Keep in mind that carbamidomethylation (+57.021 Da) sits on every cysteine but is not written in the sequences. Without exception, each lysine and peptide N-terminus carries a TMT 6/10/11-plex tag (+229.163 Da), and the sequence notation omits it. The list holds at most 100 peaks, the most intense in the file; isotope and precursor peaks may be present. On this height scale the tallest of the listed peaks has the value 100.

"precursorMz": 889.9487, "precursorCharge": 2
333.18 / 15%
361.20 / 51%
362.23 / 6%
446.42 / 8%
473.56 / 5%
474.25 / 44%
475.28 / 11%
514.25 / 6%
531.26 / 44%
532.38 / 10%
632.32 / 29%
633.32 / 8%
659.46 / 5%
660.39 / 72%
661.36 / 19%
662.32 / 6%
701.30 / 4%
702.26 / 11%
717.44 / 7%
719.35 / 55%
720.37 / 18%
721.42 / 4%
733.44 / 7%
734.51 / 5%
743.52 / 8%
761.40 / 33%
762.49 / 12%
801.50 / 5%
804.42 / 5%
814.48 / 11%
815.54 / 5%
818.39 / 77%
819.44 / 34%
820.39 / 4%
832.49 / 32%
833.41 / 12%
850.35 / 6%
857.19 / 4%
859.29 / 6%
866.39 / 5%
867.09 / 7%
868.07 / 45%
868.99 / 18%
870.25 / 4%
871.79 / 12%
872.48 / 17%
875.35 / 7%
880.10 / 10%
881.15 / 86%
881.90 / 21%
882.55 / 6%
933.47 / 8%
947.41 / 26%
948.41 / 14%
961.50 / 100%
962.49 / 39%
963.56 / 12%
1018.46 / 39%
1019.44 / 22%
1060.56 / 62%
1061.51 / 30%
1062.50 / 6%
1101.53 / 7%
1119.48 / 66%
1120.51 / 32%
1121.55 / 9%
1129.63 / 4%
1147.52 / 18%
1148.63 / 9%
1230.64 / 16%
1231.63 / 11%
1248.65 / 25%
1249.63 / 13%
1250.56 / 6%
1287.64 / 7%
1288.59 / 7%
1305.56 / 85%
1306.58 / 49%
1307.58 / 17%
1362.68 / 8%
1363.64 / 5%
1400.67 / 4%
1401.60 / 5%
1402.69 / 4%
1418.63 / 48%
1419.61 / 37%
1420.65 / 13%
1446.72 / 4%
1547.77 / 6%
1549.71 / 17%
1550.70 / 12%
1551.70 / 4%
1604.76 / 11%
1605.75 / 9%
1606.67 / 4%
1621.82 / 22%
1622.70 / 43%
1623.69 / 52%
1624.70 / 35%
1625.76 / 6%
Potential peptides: {"MLGETAEVSTGGGQGR": 0.99}
Elemental formula: C69[13C]4H124N21[15N]O27S | Precursor mass error: -0.2 ppm | Cleavages seen: 11 of 15
Ion assignments:
632.32 → y7+
719.35 → y8+ +S
818.39 → y9+ +V
947.41 → y10+ +E
1018.46 → y11+ +A
1119.48 → y12+ +T
1305.56 → y14+ +GE
1418.63 → y15+ +L
361.20 → b1+ +M
660.39 → b4+ +LGE
761.40 → b5+ +T
832.49 → b6+ +A
961.50 → b7+ +E
1060.56 → b8+ +V
1147.52 → b9+ +S
1362.68 → b12+ +TGG
1547.77 → b14+ +GQ
1604.76 → b15+ +G
701.30 → y8-H2O+
702.26 → y8-NH3+
1101.53 → y12-H2O+
1400.67 → y15-H2O+
743.52 → b5-H2O+
814.48 → b6-H2O+
1129.63 → b9-H2O+
1230.64 → b10-H2O+
333.18 → a1+
446.42 → a2+
733.44 → a5+
804.42 → a6+
933.47 → a7+
474.25 → y5+ or b2+
531.26 → y6+ or b3+
1248.65 → b10+ or y13+
881.15 → precursor-H2O++
362.23 → b1+ M+1
633.32 → y7+ M+1
661.36 → b4+ M+1
720.37 → y8+ M+1
762.49 → b5+ M+1
815.54 → b6-H2O+ M+1
819.44 → y9+ M+1
833.41 → b6+ M+1
948.41 → y10+ M+1
962.49 → b7+ M+1
1019.44 → y11+ M+1
1061.51 → b8+ M+1
1120.51 → y12+ M+1
1148.63 → b9+ M+1
1231.63 → b10-H2O+ M+1
1306.58 → y14+ M+1
1363.64 → b12+ M+1
1605.75 → b15+ M+1

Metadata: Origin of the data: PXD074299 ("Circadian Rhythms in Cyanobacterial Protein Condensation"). Species: Synechococcus elongatus PCC 7942 = FACHB-805. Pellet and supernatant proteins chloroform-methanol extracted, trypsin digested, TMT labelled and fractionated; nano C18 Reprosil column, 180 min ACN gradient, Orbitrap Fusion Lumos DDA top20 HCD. Conditions of this sample: strain: PCC 7942; time: dawn; extract: insoluble pellet fraction. Enzymatic digestion was performed using trypsin. Spectra were acquired by CID fragmentation; the instrument was Orbitrap Fusion Lumos. Fragments were measured at unit resolution, so match them within 0.5 m/z.